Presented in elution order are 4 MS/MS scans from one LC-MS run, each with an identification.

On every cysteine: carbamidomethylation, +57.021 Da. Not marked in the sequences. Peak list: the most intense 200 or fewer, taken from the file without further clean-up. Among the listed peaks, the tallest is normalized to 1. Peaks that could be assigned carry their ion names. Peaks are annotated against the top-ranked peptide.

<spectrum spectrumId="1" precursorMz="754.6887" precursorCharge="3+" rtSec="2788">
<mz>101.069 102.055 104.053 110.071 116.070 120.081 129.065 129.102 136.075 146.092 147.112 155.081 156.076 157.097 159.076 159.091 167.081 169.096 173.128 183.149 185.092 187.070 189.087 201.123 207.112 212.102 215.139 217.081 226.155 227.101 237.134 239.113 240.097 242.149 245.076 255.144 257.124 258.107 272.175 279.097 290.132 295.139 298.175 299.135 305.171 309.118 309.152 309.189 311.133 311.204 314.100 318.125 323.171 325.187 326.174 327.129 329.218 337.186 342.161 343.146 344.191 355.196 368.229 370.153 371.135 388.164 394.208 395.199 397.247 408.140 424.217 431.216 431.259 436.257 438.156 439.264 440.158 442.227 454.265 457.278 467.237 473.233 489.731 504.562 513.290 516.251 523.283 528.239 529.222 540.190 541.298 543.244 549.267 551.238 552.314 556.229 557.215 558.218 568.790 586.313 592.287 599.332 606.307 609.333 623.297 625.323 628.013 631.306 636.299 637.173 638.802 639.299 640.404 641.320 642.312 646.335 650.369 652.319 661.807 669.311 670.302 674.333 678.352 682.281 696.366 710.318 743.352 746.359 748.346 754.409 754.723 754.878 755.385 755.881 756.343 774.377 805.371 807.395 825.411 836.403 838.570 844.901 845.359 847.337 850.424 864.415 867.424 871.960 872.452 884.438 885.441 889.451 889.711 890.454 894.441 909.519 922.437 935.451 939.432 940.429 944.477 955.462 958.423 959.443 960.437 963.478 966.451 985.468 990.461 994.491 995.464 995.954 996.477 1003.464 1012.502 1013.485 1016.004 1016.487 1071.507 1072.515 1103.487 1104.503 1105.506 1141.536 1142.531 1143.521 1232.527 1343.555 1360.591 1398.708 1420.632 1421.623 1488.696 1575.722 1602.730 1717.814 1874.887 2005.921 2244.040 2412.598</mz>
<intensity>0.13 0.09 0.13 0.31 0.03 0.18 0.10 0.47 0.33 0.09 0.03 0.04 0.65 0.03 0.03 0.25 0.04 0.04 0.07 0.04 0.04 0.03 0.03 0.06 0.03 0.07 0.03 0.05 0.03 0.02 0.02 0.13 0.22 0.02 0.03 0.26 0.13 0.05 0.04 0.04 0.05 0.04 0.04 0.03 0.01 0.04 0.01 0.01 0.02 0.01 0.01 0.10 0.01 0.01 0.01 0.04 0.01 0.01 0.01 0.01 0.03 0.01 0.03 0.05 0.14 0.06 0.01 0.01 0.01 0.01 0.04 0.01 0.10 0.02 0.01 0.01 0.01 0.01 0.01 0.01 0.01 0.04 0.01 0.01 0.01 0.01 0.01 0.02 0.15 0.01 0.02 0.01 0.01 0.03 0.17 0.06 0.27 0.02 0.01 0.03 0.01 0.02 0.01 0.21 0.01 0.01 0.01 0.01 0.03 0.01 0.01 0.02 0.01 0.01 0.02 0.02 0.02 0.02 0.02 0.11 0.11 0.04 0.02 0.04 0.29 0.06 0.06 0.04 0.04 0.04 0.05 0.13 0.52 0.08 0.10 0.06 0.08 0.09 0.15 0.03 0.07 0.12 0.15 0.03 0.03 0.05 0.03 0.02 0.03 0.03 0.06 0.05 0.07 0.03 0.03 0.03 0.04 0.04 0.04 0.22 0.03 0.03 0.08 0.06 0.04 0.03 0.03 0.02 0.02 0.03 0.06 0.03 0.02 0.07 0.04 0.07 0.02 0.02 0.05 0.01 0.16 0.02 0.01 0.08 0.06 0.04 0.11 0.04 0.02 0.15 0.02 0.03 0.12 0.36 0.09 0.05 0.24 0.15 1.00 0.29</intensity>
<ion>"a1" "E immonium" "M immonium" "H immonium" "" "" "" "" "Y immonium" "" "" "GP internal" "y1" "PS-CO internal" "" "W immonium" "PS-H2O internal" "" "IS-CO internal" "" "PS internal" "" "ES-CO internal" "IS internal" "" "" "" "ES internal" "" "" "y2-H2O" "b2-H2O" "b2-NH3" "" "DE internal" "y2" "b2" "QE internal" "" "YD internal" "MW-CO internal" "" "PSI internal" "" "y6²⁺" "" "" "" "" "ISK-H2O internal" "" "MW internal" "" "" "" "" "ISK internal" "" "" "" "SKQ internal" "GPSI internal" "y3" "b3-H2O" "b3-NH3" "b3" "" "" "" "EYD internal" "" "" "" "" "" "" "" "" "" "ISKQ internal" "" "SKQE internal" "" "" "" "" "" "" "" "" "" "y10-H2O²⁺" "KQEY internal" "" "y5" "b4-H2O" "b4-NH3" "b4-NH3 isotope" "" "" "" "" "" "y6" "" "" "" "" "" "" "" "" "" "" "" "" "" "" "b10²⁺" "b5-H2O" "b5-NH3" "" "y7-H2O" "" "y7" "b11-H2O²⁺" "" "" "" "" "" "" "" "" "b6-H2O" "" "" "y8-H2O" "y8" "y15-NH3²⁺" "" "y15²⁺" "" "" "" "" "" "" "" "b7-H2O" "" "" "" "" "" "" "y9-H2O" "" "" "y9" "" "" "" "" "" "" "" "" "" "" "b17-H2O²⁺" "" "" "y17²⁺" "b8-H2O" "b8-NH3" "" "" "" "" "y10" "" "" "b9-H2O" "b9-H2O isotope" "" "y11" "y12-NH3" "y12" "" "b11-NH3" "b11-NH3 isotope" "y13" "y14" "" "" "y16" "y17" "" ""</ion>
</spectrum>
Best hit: QQMWISKQEYDESGPSIVH - high, 99%
Elemental formula: C99H148N26O33S; Calculated mass: 2261.0423 Da; Intensity explained: 54%; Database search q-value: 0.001

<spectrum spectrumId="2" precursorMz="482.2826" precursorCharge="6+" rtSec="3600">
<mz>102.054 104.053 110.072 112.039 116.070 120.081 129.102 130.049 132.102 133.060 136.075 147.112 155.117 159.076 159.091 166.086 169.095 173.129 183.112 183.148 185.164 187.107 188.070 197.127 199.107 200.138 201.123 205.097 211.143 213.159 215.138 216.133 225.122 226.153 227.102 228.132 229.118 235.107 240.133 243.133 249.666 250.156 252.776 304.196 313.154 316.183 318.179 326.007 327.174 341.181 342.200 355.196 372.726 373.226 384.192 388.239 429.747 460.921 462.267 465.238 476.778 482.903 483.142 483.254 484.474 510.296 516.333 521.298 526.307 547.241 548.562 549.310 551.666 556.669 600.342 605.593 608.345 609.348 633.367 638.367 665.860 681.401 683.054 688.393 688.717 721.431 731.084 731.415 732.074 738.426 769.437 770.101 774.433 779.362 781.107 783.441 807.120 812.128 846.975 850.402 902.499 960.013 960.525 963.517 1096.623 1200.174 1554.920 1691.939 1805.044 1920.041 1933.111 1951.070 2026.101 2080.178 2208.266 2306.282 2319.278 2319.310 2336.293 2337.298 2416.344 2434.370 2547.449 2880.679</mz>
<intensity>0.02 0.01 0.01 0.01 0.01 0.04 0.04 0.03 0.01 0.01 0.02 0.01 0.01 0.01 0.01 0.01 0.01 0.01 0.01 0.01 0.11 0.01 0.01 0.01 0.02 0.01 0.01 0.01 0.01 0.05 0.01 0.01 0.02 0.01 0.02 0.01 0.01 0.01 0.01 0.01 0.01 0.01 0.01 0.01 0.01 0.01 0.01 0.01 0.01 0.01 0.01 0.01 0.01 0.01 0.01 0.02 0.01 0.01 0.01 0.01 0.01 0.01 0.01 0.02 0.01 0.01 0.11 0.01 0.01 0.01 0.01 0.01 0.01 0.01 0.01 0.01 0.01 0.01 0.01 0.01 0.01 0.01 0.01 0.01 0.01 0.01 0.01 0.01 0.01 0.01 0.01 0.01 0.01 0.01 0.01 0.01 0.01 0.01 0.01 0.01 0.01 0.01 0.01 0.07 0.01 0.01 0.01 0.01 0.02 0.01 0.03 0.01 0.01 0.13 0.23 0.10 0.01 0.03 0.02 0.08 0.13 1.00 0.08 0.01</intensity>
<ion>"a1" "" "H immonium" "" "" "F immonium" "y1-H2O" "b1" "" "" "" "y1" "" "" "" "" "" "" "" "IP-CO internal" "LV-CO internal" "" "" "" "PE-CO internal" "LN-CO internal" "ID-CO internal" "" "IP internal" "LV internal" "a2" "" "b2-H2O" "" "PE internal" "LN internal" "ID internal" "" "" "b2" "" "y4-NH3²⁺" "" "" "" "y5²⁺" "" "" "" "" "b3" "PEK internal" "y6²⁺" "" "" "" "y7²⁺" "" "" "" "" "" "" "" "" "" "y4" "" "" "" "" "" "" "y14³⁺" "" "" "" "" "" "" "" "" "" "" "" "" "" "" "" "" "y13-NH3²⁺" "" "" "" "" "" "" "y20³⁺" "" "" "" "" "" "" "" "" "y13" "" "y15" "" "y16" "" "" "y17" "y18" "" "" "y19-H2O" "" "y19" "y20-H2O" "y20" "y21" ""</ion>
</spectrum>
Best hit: (ac)-SLVIPEKFQHILRVLNTNIDGRRK - fairly high, 90%
Elemental formula: C129H218N40O35; Calculated mass: 2887.6508 Da; Intensity explained: 79%; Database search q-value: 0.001

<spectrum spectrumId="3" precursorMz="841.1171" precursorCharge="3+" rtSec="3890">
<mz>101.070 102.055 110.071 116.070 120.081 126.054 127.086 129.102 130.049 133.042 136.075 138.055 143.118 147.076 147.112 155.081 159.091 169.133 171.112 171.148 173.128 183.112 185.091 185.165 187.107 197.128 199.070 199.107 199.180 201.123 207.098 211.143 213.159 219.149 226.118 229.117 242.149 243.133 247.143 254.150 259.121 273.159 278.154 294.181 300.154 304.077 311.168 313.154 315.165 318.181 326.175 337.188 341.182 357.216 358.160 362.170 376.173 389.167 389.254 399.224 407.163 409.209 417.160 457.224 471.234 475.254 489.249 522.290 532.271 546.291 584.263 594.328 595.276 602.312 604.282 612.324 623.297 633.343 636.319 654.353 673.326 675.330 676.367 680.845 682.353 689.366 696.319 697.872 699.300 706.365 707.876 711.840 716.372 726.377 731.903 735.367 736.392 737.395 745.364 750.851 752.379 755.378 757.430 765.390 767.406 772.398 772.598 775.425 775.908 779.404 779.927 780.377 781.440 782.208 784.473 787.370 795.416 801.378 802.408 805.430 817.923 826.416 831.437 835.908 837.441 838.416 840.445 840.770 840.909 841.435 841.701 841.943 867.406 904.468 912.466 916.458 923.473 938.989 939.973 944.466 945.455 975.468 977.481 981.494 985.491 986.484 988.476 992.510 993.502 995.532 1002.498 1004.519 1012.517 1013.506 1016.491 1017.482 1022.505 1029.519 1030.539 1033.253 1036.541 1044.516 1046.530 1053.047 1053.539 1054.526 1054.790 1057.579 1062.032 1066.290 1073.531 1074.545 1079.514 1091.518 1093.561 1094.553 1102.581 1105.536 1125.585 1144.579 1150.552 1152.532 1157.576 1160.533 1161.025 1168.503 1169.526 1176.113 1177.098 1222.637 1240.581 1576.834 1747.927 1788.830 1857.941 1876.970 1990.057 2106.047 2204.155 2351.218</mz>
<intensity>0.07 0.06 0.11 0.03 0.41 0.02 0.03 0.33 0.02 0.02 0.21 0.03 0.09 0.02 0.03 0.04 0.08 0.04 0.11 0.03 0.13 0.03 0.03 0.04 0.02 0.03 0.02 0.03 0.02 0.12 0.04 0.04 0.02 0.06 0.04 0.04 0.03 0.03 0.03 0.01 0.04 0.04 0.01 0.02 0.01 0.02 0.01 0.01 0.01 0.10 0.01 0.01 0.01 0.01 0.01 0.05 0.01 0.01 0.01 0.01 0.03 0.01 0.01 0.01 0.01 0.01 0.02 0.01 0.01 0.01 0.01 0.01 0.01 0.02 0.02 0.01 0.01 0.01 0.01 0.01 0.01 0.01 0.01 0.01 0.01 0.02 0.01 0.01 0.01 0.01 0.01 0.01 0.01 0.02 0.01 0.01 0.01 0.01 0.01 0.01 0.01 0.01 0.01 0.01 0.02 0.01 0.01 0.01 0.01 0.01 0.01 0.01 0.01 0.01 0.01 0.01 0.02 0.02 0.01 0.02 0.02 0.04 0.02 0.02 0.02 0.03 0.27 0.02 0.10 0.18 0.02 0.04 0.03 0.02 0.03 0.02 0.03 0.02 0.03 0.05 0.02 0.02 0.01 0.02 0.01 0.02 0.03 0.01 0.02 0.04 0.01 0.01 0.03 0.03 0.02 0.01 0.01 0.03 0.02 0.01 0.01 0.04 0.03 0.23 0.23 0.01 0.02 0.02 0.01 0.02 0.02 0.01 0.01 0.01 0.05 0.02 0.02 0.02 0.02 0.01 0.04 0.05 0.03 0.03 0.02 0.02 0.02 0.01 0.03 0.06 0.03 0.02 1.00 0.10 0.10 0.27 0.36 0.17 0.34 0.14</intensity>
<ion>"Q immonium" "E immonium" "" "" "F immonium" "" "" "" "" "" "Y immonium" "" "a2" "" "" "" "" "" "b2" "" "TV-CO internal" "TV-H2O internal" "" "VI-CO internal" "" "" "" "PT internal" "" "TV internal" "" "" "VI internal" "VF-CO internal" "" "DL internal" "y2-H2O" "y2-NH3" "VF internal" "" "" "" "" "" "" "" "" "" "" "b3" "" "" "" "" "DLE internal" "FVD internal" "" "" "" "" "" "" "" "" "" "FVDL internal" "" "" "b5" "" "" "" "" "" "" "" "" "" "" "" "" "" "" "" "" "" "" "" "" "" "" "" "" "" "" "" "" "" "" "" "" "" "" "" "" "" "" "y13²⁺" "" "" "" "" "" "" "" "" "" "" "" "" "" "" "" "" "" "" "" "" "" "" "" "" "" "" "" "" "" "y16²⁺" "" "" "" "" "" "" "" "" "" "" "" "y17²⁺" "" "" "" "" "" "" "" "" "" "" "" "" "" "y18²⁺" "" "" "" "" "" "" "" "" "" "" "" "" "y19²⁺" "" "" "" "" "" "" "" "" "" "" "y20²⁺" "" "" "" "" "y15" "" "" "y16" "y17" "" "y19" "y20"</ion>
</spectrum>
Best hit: AVFVDLEPTVIDEVRTGTYRQL - fairly high, 90%
Elemental formula: C113H181N29O36; Calculated mass: 2520.3224 Da; Intensity explained: 48%; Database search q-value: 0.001

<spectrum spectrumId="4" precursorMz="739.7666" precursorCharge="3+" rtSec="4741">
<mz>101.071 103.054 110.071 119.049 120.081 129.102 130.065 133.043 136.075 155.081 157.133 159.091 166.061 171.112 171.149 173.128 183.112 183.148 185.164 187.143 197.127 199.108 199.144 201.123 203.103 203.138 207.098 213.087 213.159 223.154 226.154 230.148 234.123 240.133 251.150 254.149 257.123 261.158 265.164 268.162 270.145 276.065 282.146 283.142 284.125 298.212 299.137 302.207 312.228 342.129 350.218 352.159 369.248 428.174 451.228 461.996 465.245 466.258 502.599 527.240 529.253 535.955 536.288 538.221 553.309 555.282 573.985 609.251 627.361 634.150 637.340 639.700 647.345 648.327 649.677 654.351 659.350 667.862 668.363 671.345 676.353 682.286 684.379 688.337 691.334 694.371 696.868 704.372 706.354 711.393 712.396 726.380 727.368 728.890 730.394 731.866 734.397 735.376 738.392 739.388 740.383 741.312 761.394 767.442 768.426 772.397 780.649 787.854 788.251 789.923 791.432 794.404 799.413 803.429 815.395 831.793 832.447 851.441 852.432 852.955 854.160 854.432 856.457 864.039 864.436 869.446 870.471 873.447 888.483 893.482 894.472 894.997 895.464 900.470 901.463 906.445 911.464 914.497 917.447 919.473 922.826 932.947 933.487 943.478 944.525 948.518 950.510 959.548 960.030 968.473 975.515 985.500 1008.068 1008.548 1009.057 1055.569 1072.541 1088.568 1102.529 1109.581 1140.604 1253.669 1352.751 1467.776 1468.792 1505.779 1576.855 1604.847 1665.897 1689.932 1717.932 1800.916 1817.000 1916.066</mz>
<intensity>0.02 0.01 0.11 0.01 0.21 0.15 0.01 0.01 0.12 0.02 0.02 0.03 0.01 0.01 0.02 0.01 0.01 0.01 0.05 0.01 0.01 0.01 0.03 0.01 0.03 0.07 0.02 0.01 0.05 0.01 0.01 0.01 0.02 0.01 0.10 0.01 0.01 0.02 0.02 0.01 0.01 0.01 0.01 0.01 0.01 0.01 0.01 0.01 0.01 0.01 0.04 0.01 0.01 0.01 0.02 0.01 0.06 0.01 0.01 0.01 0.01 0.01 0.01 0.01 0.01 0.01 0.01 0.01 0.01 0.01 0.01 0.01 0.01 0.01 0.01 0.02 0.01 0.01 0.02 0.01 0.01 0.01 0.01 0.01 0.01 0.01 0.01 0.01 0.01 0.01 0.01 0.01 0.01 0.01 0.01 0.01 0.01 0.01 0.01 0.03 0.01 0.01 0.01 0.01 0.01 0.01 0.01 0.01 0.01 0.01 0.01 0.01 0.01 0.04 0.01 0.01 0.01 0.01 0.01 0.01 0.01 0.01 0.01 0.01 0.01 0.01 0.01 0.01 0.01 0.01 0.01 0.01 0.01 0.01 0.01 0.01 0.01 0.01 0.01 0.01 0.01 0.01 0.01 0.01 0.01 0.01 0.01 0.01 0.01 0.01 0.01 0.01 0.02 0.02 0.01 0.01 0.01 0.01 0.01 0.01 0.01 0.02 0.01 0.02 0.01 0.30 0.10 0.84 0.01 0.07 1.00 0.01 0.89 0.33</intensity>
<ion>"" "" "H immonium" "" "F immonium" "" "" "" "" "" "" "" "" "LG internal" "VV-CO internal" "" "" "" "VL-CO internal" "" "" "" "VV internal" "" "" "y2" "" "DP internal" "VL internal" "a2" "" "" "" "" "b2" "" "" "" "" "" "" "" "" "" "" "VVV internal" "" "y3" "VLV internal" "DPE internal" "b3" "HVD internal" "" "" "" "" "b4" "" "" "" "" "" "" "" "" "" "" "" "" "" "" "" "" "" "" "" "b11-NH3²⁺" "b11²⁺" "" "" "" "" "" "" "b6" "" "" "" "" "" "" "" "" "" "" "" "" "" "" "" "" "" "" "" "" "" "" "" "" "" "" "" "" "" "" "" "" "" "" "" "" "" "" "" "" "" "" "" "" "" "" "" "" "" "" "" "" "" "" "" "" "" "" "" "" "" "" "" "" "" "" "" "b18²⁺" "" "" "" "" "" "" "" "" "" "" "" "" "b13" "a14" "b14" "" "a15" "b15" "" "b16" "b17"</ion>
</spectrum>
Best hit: LHVDPENFRLLGNVLVVVLA - fairly high, 90%
Elemental formula: C103H169N27O27; Calculated mass: 2216.2681 Da; Intensity explained: 74%; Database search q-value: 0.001

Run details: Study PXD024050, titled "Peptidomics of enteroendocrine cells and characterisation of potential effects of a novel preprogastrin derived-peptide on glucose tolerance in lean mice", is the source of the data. The biological source of the sample is Mus musculus. Peptidomics of mouse enteroendocrine cells (FACS-purified NeuroD1/YFP-positive cells), gastrointestinal tissue and primary intestinal culture supernatants to identify novel gut-derived peptides. Designs include regional comparison along the gut, basal versus forskolin/IBMX/glucose-stimulated secretion, and lean versus high fat diet-fed mice. Selected candidate peptides were then tested in vivo for effects on glucose tolerance. FACS-sorted cells or tissue homogenised in 6 M guanidine HCl, 80% acetonitrile precipitation, HLB µElution SPE, reduction and alkylation; nano-flow LC-MS/MS on Q Exactive Plus, data-dependent acquisition, PEAKS identification. The experiment did not involve protease digestion of the sample.